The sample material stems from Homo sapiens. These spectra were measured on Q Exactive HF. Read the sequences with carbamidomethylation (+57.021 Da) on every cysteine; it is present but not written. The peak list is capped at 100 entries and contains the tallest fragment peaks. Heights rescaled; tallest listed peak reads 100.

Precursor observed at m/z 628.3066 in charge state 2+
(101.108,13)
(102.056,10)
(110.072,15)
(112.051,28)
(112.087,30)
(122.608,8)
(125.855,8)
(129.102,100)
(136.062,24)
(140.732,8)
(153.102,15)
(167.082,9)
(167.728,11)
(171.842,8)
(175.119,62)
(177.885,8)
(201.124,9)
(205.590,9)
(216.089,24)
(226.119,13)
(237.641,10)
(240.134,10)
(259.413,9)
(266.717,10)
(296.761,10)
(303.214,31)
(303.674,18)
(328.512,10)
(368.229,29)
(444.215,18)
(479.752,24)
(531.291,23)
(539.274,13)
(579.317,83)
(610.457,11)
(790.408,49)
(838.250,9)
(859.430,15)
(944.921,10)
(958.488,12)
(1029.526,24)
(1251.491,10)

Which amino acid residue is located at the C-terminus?
Arginine (R)

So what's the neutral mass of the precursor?
1254.599 Da, i.e. (m/z − 1.00728) × 2.

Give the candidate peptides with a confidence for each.
1. KAVS(ph)PSSSEKR (near certain)

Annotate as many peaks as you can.
175.119  y1
303.214  y2
303.674  y5^2
790.408  y7
859.430  y8-98
958.488  y9-98
479.752  y9-98^2
1029.526  y10-98
368.229  b4-98
101.108  a1
579.317  p-98^2
102.056  Imm-E
112.087  Imm-R-17

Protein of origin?
Nucleolar protein 8 (NOL8, Q76FK4), residues 657 to 667.

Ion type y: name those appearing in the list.
y1, y2, y5 and y7.

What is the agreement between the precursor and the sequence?
Using the theoretical m/z of 628.3057, one obtains an error of +1.4 ppm.